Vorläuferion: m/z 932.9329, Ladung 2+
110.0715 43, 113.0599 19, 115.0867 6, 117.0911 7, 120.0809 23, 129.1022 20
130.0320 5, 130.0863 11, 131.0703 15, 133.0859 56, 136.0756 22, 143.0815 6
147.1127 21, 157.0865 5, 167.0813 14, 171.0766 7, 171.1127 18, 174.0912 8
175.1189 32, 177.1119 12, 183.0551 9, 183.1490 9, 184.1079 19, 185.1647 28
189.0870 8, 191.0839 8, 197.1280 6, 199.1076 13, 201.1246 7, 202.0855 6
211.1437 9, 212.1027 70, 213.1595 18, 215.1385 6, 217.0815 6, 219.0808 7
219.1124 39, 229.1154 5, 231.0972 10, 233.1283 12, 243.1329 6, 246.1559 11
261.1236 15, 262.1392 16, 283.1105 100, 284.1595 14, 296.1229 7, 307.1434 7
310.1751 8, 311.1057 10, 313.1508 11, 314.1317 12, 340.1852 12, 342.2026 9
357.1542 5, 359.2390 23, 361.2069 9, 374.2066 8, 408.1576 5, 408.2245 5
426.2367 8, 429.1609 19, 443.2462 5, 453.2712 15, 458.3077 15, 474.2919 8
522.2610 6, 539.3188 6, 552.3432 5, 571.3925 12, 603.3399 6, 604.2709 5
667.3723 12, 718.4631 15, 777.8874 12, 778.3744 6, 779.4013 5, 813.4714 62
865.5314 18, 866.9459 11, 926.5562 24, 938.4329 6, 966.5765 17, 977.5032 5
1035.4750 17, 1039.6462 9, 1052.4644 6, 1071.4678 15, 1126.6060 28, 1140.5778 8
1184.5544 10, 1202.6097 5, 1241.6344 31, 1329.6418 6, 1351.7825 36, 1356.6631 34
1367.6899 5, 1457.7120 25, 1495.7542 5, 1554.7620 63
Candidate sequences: {"M(+15.99)YPTDDC(+57.02)TFFLVLAR": 0.99}
Calculated monoisotopic mass: 1863.8535 Da; Mass error: -1.2 ppm; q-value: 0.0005; Order not shown by the fragments: M1-Y2
Fragment matches: 120.0809 -> F immonium, 136.0756 -> Y immonium, 175.1189 -> y1+, 246.1559 -> y2+, 283.1105 -> a2+, 296.1229 -> int(PTD-H2O), 311.1057 -> b2+, 314.1317 -> int(PTD), 359.2390 -> y3+, 408.1576 -> b3+, 429.1609 -> int(PTDD), 458.3077 -> y4+, 571.3925 -> y5+, 718.4631 -> y6+, 777.8874 -> y13++, 865.5314 -> y7+, 966.5765 -> y8+, 1126.6060 -> y9+, 1241.6344 -> y10+, 1356.6631 -> y11+, 1457.7120 -> y12+, 1554.7620 -> y13+

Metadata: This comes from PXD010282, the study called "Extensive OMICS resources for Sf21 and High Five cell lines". Organisms in this study: Spodoptera frugiperda and Trichoplusia ni. Peptides were produced with trypsin as the protease. Fragment m/z values are singly charged equivalents where a charge could be assigned, and as recorded otherwise.